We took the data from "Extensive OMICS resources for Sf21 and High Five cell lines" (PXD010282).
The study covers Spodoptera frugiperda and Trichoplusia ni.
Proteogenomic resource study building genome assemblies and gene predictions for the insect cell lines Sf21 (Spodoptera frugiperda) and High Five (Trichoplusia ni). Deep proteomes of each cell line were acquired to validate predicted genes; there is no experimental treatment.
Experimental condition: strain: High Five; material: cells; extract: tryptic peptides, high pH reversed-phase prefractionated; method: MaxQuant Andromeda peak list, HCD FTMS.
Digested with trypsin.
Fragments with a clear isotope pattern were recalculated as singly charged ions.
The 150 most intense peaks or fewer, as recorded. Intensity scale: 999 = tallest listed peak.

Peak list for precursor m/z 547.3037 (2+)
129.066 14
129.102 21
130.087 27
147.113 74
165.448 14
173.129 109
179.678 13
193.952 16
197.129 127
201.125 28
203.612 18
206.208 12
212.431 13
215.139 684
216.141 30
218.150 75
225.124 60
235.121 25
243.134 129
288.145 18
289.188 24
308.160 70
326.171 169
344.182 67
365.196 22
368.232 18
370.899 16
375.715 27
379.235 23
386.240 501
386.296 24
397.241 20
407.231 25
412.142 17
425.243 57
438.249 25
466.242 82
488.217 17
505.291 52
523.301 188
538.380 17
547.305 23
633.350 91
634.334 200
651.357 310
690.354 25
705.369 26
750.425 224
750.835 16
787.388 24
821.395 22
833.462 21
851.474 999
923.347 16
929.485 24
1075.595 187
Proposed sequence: EITVQHPAAK [secure]
Monoisotopic mass: 1092.5928 Da
Error: +0.1 ppm
Share of listed intensity explained: 80%
Matched peaks: [(129.102, "y1-H2O+"), (130.087, "y1-NH3+"), (147.113, "y1+"), (201.125, "y2-NH3+"), (215.139, "a2+"), (216.141, "a2+ isotope"), (218.150, "y2+"), (225.124, "b2-H2O+"), (235.121, "int HP"), (243.134, "b2+"), (289.188, "y3+"), (326.171, "b3-H2O+"), (344.182, "b3+"), (365.196, "int VQH"), (368.232, "y4-H2O+"), (375.715, "y7++"), (386.240, "y4+"), (425.243, "b4-H2O+"), (466.242, "int TVQH"), (523.301, "y5+"), (547.305, "p++"), (634.334, "y6-NH3+"), (651.357, "y6+"), (690.354, "b6-H2O+"), (750.425, "y7+"), (833.462, "y8-H2O+"), (851.474, "y8+"), (929.485, "b9-H2O+")]